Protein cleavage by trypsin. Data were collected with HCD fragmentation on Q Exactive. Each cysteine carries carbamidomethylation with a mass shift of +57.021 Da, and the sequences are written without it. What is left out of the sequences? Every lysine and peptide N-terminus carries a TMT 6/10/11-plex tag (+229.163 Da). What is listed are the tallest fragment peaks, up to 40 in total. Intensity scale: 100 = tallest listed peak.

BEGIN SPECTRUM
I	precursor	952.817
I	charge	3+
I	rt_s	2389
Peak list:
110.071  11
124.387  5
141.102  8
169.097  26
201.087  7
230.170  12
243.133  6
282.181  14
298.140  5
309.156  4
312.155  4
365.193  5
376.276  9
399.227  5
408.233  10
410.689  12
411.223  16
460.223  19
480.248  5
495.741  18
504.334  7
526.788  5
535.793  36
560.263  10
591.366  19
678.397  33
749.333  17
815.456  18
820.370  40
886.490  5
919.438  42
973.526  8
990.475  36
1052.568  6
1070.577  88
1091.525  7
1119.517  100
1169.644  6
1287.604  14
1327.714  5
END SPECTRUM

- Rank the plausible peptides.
  TCEEAVAEPALESAVPSAHSSQK (confidence 99%)

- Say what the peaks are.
  110.07 (imm. H); 141.10 (int. PA-CO); 169.10 (int. PA); 201.09 (int. EA); 230.17 (whole tag); 243.13 (int. LE); 282.18 (int. PAL); 298.14 (int. AEP); 376.28 (y1); 399.23 (y5-H2O^2); 408.23 (y5^2); 411.22 (int. EPAL); 504.33 (y2); 526.79 (y8-H2O^2); 535.79 (y8^2); 591.37 (y3); 678.40 (y4); 749.33 (b4); 815.46 (y5); 820.37 (b5); 886.49 (y6); 919.44 (b6); 973.53 (y7); 990.48 (b7); 1052.57 (y8-H2O); 1070.58 (y8); 1091.53 (a8); 1119.52 (b8); 1169.64 (y9); 1287.60 (b10); 1327.71 (y11)